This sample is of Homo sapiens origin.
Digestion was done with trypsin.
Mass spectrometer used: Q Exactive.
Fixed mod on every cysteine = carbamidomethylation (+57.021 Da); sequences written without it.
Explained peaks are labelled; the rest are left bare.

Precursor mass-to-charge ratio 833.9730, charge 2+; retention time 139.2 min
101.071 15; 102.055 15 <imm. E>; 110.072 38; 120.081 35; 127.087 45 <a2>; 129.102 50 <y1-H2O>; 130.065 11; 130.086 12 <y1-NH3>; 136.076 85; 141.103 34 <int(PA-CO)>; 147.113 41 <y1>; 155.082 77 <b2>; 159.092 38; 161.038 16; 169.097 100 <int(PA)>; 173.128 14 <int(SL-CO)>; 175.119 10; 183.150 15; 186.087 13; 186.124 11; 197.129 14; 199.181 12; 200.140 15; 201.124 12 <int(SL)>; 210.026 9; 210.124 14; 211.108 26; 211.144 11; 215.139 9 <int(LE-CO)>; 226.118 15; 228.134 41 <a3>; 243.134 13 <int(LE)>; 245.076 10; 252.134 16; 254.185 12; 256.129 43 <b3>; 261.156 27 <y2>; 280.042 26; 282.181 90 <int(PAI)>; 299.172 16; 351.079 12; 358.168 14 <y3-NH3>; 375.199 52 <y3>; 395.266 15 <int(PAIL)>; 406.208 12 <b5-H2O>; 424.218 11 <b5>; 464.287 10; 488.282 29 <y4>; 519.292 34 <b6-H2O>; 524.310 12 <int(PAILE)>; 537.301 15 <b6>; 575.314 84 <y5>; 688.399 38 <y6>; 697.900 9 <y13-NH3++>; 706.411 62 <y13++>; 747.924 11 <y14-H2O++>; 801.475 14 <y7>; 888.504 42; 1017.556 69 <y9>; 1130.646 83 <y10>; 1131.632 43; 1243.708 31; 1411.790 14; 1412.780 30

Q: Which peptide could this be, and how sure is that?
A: GPTPAILESLISINNK, 99%